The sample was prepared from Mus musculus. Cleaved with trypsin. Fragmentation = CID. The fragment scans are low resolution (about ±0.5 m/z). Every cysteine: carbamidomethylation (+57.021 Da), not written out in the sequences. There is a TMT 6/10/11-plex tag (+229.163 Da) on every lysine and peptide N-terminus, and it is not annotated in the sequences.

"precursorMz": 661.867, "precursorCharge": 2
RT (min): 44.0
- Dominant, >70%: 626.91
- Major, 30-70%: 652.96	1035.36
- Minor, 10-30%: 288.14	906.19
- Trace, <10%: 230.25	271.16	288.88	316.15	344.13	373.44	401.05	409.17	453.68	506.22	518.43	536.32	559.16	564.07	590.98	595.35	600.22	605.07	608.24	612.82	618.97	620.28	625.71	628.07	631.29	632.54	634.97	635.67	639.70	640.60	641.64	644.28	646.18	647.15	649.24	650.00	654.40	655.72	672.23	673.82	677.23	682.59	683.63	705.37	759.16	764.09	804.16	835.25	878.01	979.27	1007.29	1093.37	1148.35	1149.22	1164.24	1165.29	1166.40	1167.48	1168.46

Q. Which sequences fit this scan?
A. NGYISAAELR 99%

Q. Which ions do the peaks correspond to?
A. 288.14 [y2]; 316.15 [a1]; 344.13 [b1]; 401.05 [b2]; 559.16 [y5]; 564.07 [b3]; 646.18 [y6]; 647.15 [y6 13C]; 649.24 [a4]; 652.96 [prec-H2O(2+)]; 677.23 [b4]; 759.16 [y7]; 764.09 [b5]; 835.25 [b6]; 906.19 [b7]; 979.27 [y9]; 1007.29 [a8]; 1035.36 [b8]; 1148.35 [b9]; 1149.22 [b9 13C]

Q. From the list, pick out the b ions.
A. b1, b2, b3, b4, b5, b6, b7, b8 and b9.

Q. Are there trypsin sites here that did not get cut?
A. Zero.